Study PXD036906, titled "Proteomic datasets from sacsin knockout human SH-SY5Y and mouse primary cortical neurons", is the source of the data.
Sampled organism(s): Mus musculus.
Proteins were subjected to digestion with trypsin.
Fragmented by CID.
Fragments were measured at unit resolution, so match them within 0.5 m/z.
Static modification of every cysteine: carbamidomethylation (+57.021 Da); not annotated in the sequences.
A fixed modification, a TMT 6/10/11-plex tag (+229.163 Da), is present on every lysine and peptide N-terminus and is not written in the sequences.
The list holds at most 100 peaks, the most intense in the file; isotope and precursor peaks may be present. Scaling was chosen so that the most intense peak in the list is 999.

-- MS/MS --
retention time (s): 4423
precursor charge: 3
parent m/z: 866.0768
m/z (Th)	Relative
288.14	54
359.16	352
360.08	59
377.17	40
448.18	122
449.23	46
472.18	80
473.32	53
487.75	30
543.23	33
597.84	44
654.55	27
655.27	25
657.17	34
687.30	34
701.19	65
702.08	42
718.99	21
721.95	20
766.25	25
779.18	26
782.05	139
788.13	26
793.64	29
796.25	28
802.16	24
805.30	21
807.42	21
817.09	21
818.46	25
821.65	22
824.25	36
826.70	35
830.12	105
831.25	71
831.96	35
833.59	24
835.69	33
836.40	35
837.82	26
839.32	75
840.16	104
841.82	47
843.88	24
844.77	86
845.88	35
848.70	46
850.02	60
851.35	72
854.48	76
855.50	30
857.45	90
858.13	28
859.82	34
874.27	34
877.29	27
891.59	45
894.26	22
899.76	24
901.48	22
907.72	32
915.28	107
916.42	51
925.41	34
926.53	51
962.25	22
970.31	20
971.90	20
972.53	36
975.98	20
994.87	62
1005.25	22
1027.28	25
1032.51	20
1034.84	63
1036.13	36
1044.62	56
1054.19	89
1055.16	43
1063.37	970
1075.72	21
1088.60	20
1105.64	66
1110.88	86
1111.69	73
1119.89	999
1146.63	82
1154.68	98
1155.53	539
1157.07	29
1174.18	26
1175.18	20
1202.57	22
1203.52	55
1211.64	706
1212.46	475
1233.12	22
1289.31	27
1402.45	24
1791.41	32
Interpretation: FAPGVTIEEDNCCGCNAIAIR - 99%
Modified residues: only the fixed ones
Calculated monoisotopic mass: 2595.2083 Da
Error: +0.1 ppm
Explained intensity: 53%
Cleavages seen: 13 of 20
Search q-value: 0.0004
Source protein: Diacylglycerol lipase-alpha (Dagla, Q6WQJ1)
Protein positions: 335-355
Taxon: Mus musculus
Stretches of unproven order: P3-I7, E9-N11, G14-C15
Assignments: 288.14 is y2, 359.16 is y3, 360.08 is y3 13C, 377.17 is b1, 448.18 is b2, 449.23 is b2 13C, 472.18 is y4, 543.23 is y5, 597.84 is y10++, 782.05 is b12++, 857.45 is y8-NH3, 874.27 is y8, 915.28 is b7, 916.42 is b7 13C, 970.31 is b15++, 1027.28 is b16++, 1044.62 is b8, 1054.19 is b17-H2O++ or b17-NH3++, 1063.37 is b17++, 1110.88 is y20++ or b18-H2O++, 1119.89 is b18++, 1154.68 is b19++, 1211.64 is b20++